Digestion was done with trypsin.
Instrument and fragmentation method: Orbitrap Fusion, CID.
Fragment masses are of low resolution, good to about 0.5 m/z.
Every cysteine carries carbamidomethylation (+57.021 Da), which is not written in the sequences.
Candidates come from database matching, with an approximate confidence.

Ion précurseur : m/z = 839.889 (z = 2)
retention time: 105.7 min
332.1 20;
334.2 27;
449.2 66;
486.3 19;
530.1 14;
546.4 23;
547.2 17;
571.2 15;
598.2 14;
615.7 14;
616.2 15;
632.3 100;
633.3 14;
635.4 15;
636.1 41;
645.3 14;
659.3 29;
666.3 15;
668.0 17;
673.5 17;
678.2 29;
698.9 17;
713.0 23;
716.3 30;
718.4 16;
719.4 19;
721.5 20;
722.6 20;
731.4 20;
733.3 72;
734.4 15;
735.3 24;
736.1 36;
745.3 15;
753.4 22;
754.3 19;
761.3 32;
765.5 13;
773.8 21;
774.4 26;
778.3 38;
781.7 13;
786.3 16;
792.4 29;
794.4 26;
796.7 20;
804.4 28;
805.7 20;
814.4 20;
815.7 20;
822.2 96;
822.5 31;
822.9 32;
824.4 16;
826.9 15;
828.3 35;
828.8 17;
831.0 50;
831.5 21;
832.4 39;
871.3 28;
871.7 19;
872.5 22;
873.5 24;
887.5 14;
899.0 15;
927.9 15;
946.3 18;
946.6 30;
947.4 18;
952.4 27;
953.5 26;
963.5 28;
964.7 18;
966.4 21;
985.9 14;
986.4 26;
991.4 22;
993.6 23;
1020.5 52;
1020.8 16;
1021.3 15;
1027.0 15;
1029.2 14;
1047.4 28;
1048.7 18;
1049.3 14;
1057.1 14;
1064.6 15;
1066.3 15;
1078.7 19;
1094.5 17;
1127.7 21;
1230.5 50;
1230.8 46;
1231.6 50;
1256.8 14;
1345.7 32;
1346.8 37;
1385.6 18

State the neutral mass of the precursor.
Using (m/z − 1.00728) × 2, the mass is 1677.763 Da.

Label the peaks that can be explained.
[(632.3, "y6"), (733.3, "y7"), (832.4, "y8"), (963.5, "y9"), (1020.5, "y10"), (1230.5, "y12"), (1345.7, "y13"), (673.5, "y13++"), (334.2, "b2"), (449.2, "b3"), (546.4, "b4"), (659.3, "b5"), (716.3, "b6"), (1047.4, "b9"), (1231.6, "b11"), (814.4, "y8-H2O"), (1385.6, "b13-H2O"), (831.0, "parent-H2O++"), (633.3, "y6 M+1"), (734.4, "y7 M+1"), (964.7, "y9 M+1")]

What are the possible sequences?
FWDPLGMVTPSDGEK
Certainty: 0.99
Other contenders: n/a

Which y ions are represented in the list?
y6, y7, y8, y9, y10, y12 and y13.

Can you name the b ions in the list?
b2, b3, b4, b5, b6, b9 and b11.

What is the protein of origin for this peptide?
Chlorophyll a-b binding protein, chloroplastic (AB1Y20_001867, A0AB34J772), residues 45 to 59.